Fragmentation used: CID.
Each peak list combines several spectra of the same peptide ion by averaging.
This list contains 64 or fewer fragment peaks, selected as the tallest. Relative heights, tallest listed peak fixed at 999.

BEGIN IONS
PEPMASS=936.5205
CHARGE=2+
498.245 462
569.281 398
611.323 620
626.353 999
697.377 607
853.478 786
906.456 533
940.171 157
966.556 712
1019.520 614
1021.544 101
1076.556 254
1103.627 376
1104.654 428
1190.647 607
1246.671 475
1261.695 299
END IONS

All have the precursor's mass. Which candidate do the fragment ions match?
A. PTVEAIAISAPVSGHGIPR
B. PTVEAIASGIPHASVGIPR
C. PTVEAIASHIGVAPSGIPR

Answer C: PTVEAIASHIGVAPSGIPR.

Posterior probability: 99%
Marked peaks: y6 626.353; y7 697.377; y9 853.478; y10 966.556; y11 1103.627; y12 1190.647; y13 1261.695; b5 498.245; b6 611.323; b9 906.456; b10 1019.520; b11 1076.556; b13 1246.671